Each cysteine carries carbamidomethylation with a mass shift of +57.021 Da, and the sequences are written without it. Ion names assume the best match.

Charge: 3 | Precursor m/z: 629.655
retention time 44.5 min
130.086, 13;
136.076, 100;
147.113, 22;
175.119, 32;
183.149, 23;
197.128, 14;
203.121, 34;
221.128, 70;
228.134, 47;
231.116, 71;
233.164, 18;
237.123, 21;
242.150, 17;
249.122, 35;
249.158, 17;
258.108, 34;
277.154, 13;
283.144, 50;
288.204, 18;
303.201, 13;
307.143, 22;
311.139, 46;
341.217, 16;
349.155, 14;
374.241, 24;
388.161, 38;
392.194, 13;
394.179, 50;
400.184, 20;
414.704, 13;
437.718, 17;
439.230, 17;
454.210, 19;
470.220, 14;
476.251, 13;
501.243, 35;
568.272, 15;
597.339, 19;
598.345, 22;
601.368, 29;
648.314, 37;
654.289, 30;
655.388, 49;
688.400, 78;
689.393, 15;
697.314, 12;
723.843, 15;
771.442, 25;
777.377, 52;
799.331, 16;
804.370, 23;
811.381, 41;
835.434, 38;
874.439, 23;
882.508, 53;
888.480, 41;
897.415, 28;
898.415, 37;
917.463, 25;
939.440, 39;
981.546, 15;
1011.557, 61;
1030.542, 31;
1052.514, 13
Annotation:
- y1 +K, 147.11
- y3 +GV, 303.20
- y4 +A, 374.24
- y7 +GAV, 601.37
- y8 +S, 688.40
- y9 +M(+15.99), 835.43
- b3 +SYH, 388.16
- b4 +I, 501.24
- b5 +F, 648.31
- b6 +Y, 811.38
- b7 +Q, 939.44
- b7^2+, 470.22
- b8 +I, 1052.51
- y1-NH3, 130.09
- int. GAV, 228.13
- int. AVA, 242.15
- immonium Y, 136.08
Matches:
1) SYHIFYQIM(+15.99)SGAVAGVK [99%]
Bond coverage: 11 of 16 | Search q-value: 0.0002 | Protein: Myosin heavy chain, muscle (PSYICH_LOCUS1747, A0A9P0CBR1) | Location: 281-297 | Taxon: Psylliodes chrysocephalus | Measured neutral mass: 1885.943 Da | Residues whose order the peaks leave open: S1-H3, G11-V13, G15-V16

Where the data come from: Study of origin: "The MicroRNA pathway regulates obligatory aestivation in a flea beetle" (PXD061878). Organism: Psylliodes chrysocephalus. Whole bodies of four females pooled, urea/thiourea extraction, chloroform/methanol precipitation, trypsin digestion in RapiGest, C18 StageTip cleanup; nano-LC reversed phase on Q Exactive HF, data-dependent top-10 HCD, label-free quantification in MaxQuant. Sample details: material: whole body, adult females (pool of 4). Enzyme used for proteolysis: trypsin. Fragmentation mode: HCD.